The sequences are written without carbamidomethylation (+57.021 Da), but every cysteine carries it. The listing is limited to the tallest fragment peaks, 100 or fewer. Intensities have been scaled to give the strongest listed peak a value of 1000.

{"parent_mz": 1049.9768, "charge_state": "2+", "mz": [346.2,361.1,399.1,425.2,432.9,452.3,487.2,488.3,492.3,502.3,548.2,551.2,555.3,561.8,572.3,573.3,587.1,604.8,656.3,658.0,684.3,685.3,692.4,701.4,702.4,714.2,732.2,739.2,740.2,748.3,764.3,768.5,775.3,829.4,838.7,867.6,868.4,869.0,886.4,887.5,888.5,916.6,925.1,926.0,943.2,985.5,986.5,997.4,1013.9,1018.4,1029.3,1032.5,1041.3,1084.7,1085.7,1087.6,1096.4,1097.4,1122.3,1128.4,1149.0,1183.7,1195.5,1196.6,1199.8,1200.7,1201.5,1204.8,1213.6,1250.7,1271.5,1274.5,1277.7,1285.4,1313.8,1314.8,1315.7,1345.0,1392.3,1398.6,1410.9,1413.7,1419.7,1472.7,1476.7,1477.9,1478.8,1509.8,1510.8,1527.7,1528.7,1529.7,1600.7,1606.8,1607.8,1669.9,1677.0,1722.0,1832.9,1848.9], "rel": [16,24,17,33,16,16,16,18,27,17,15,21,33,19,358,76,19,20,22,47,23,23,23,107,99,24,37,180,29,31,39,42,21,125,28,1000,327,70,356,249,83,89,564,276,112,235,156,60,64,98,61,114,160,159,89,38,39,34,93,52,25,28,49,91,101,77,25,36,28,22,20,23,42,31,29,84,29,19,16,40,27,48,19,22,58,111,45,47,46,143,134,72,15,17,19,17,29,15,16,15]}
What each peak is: 361.1 y2 +WR | 572.3 y4 +PN | 701.4 y5 +E | 829.4 y6 +K | 886.4 y7 +G | 985.5 y8 +V | 1084.7 y9 +V | 1199.8 y10 +D | 1313.8 y11 +N | 1476.7 y12 +Y | 739.2 y12^2+ | 1677.0 y14 +AE | 867.6 y15^2+ +G | 925.1 y16^2+ +N[Deamidated] | 1213.6 b11 | 1398.6 b13 +GK | 1527.7 b14 +E | 555.3 y4-NH3 | 684.3 y5-NH3 | 868.4 y7-H2O | 1096.4 b10-H2O | 1195.5 b11-H2O | 1196.6 b11-NH3 | 1509.8 b14-H2O | 1041.3 p-H2O^2+ | 573.3 y4 isotope | 887.5 y7 isotope | 986.5 y8 isotope | 1085.7 y9 isotope | 1200.7 y10 isotope | 1510.8 b14-H2O isotope | 1528.7 b14 isotope
Ranking:
- SYN[Deamidated]GAEYNDVVGKEPNWR: 0.95
Molecular formula: C92H131N25O32
Matched intensity: 64%
Precursor neutral mass: 2097.939 Da
Order not shown by the fragments: S1-Y2, A5-E6, P15-N16, W17-R18

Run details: The biological source of the sample is Arabidopsis thaliana. The sample was digested using trypsin. Mass spectrometer: LTQ Orbitrap Velos. Fragment tolerance: 0.5 m/z.